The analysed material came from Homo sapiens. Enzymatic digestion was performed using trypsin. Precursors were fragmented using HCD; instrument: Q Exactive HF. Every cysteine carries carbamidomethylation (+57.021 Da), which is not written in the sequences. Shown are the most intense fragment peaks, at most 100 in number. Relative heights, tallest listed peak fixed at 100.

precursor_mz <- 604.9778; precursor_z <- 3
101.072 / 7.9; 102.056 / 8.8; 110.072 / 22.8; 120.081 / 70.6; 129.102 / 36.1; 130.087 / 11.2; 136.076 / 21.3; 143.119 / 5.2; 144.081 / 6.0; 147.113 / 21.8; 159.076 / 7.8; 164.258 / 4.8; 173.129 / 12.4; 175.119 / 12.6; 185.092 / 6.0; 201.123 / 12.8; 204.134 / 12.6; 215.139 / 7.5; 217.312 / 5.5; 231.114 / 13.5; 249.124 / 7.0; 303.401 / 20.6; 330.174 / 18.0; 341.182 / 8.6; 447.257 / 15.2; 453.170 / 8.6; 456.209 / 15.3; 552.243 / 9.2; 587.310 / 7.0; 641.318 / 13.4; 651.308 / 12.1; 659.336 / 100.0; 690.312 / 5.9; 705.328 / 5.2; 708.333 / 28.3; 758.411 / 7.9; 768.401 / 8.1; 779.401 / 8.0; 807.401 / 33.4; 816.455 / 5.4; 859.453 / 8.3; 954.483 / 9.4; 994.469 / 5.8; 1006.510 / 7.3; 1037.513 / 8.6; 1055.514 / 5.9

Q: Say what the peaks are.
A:
y1: 147.113
y2: 204.134
y4: 447.257
y6: 659.336
y6^2+: 330.174
y7: 758.411
y8: 859.453
b4: 453.170
b5: 552.243
b6: 651.308
b7: 708.333
b8: 807.401
b10: 1055.514
y1-H2O: 129.102
y1-NH3: 130.087
b10-H2O: 1037.513
a1: 102.056
a2: 159.076
a8: 779.401
int. TV-CO: 173.129
int. TV: 201.123
int. FT-H2O: 231.114
int. FT: 249.124
int. PDK: 341.182
int. PDKD: 456.209
H immonium: 110.072
F immonium: 120.081

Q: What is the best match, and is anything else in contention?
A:
1) EGHEVVGVFTVPDKDGK [0.99]

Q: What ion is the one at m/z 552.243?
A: The ion b5 accounts for m/z 552.243: the first 5 residues (EGHEV), charge 1+.

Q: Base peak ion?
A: m/z 659.336 is due to y6, that is, the last 6 residues (PDKDGK), charge 1+.

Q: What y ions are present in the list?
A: y1, y2, y4, y6, y7 and y8.

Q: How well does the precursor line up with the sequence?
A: Calculated m/z 604.9757 implies an error of +3.4 ppm.